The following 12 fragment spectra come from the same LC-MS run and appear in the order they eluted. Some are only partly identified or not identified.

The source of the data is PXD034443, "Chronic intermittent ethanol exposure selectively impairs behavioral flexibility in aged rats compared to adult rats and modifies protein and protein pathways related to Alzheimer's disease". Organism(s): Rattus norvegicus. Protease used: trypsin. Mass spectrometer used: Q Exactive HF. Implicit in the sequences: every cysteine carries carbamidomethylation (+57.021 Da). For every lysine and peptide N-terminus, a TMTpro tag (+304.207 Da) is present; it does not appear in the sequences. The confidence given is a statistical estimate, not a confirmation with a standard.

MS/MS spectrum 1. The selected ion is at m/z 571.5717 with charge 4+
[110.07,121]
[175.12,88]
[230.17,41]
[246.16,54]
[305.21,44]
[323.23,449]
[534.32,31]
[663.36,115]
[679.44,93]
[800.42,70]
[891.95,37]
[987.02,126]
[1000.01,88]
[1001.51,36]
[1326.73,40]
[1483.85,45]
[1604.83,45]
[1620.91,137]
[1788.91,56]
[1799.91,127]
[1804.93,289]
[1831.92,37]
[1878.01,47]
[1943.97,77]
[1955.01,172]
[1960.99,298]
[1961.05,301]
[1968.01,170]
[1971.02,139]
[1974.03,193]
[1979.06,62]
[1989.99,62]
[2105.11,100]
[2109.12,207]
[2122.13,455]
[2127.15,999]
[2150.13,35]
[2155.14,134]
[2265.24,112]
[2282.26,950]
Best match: unassigned

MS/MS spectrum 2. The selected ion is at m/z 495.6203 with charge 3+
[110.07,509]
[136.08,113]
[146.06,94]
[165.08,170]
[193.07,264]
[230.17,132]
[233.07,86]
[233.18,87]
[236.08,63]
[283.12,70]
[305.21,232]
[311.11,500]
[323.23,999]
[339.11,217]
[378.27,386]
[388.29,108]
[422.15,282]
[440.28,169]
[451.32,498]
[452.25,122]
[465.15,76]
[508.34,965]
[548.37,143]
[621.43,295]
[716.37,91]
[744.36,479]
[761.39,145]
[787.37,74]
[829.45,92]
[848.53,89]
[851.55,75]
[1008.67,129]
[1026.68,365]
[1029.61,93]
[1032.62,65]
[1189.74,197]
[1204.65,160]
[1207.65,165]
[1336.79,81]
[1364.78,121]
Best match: unknown

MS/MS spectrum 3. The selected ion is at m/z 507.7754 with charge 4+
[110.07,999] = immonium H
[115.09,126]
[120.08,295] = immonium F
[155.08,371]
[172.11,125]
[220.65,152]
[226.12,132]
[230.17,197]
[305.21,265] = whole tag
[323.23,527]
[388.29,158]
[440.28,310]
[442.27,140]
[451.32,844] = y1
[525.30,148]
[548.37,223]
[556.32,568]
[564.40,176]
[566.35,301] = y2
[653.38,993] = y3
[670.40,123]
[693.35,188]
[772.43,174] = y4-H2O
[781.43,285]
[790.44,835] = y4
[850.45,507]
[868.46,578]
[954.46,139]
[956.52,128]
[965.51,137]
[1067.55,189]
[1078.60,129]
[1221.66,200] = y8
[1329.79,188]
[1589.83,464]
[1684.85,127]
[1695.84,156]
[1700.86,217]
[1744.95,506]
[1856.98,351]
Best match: GPQGYGFNLHSDK [strong]
Modifications: only the fixed ones
Bonds covered: 5 of 12
Organism: Rattus norvegicus

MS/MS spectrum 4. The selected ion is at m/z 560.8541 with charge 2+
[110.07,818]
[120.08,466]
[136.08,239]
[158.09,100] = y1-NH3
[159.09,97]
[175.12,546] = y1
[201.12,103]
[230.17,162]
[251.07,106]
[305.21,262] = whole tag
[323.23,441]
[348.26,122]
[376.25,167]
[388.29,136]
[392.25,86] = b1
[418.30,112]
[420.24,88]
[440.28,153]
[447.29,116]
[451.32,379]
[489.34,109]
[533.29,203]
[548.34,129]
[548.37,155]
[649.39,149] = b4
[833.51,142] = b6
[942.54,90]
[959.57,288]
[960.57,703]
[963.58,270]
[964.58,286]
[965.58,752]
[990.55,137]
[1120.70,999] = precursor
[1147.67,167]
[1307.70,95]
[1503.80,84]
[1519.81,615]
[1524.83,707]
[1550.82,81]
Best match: SIGSIALR [moderate]; else SLGSLALR [very weak]
These differ only by I and L, which have the same mass.

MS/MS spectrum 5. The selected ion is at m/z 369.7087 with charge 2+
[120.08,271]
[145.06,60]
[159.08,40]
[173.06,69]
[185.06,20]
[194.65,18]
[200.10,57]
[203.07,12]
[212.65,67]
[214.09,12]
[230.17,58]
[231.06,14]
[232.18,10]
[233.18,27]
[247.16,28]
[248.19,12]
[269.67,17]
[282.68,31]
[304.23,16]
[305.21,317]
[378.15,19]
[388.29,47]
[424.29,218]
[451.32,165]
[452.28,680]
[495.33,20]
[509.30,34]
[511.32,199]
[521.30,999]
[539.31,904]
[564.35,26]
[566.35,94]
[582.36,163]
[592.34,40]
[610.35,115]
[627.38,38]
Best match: no reliable match

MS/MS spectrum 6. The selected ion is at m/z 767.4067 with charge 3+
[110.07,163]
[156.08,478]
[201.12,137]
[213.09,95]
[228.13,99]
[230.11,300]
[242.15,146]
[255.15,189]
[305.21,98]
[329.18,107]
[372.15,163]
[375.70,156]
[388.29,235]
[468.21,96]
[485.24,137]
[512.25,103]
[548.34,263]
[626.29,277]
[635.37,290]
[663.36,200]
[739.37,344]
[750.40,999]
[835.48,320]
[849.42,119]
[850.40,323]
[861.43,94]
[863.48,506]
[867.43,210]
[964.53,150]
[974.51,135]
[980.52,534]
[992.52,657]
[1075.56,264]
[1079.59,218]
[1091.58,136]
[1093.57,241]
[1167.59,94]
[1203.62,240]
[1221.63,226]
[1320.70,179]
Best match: none found

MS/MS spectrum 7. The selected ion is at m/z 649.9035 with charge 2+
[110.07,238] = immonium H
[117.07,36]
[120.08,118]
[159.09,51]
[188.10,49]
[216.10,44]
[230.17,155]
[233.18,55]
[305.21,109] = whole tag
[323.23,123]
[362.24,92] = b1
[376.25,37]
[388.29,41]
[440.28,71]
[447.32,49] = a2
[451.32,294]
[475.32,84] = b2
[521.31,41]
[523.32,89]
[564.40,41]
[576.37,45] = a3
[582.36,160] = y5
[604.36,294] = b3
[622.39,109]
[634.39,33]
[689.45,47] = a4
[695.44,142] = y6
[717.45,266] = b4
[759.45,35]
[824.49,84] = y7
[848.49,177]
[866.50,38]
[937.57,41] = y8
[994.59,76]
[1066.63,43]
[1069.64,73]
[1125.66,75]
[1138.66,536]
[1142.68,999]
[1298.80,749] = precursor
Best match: GLEIHLLLS [weak]

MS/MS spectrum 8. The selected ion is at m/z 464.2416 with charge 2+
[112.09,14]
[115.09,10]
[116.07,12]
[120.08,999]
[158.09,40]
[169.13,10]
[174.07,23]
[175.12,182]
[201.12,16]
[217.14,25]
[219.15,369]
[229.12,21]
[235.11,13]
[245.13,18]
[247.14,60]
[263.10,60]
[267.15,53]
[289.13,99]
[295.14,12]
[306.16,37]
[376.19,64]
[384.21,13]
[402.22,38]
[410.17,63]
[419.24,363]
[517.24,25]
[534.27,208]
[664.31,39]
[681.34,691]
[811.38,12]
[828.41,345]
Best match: not identified

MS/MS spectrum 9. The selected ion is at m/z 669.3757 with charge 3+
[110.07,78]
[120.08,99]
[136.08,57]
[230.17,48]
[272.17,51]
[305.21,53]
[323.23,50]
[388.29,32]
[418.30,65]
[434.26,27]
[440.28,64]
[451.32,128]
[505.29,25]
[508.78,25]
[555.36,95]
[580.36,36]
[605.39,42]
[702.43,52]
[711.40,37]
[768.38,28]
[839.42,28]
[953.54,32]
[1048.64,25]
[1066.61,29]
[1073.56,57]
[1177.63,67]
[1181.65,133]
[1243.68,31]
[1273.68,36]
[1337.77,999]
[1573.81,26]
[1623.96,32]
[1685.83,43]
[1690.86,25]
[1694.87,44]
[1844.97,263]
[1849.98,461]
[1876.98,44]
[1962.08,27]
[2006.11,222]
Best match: no confident match

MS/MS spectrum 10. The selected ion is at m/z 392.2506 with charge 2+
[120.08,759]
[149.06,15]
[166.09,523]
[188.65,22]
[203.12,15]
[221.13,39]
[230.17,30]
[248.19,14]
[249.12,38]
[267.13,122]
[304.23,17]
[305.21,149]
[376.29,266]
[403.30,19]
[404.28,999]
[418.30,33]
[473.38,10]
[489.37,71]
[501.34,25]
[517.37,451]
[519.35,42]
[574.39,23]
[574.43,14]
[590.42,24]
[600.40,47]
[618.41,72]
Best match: unidentified

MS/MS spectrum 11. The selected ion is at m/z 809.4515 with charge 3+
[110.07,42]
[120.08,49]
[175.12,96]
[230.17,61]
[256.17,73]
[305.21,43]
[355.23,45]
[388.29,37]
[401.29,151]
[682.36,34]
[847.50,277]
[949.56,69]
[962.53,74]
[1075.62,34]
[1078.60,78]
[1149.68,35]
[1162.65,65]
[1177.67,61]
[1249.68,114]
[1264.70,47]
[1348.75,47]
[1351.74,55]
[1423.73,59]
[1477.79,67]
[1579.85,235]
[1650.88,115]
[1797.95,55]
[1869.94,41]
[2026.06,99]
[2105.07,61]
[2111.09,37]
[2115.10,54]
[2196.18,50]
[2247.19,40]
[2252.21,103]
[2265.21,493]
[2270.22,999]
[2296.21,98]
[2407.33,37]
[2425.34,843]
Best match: unknown

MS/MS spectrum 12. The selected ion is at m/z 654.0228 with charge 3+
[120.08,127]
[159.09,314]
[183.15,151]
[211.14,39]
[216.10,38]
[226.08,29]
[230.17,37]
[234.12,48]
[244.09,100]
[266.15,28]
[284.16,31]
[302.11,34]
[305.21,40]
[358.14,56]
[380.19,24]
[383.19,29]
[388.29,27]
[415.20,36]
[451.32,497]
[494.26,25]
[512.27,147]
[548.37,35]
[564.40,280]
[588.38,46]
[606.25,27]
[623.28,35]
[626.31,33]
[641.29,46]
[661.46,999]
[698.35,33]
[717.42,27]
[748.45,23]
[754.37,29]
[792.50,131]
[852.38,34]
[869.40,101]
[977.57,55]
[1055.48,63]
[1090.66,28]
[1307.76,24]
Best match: no confident match